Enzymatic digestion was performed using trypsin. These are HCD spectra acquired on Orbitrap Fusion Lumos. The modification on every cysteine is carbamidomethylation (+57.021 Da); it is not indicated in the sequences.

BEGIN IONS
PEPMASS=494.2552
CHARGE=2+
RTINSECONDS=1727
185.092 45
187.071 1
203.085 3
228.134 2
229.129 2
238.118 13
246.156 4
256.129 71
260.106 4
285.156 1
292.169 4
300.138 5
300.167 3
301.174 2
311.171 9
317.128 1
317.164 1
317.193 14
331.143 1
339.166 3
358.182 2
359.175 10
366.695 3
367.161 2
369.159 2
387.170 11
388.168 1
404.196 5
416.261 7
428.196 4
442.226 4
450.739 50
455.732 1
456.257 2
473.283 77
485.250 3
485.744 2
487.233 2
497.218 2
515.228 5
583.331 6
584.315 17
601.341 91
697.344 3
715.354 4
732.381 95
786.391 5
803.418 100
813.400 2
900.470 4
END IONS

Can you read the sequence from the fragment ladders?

With a charge of 2+, the precursor at m/z 494.2552 amounts to 986.496 Da as a neutral molecule.

y ladder, read from the C-terminal end, beginning with water plus a proton (19.018):
y2 246.156: +227.138 = a gap (could be A + R, or L/I + N, or Q + V, in either order)
y3 317.193: +71.037 = A
y4 416.261: +99.068 = V
y5 473.283: +57.022 = G
y6 601.341: +128.058 = Q
y7 732.381: +131.040 = M
y8 803.418: +71.037 = A
y9 900.470: +97.052 = P
Last y ion to MH+: 87.03 = S

In the b series, reading runs from the N-terminus and begins at a proton (1.007):
b2 185.092: +184.085 = a gap (could be P + S, in either order)
b3 256.129: +71.037 = A
b4 387.170: +131.041 = M
b5 515.228: +128.058 = Q

That gives SPAMQGVA<227.138>; these steps do not settle the rest.

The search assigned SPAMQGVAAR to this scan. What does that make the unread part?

AR accounts for the 227.138 gap (calc. 227.138).
Total: 986.497 Da calculated, 986.496 Da from the precursor.

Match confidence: very strong
Marked peaks: 185.092 -> b2; 203.085 -> AM internal; 228.134 -> a3; 229.129 -> y2-17; 238.118 -> b3-18; 246.156 -> y2; 256.129 -> b3; 260.106 -> MQ internal; 285.156 -> QGV internal; 300.138 -> PAM internal; 300.167 -> y3-17; 301.174 -> y6^2+; 317.128 -> MQG internal; 317.193 -> y3; 331.143 -> AMQ internal; 358.182 -> y7-17^2+; 359.175 -> a4; 366.695 -> y7^2+; 369.159 -> b4-18; 387.170 -> b4; 388.168 -> AMQG internal; 416.261 -> y4; 428.196 -> PAMQ internal; 442.226 -> y9-17^2+; 450.739 -> y9^2+; 456.257 -> y5-17; 473.283 -> y5; 485.250 -> prec-18^2+; 485.744 -> prec-17^2+; 487.233 -> a5; 497.218 -> b5-18; 515.228 -> b5; 584.315 -> y6-17; 601.341 -> y6; 715.354 -> y7-17; 732.381 -> y7; 786.391 -> y8-17; 803.418 -> y8; 900.470 -> y9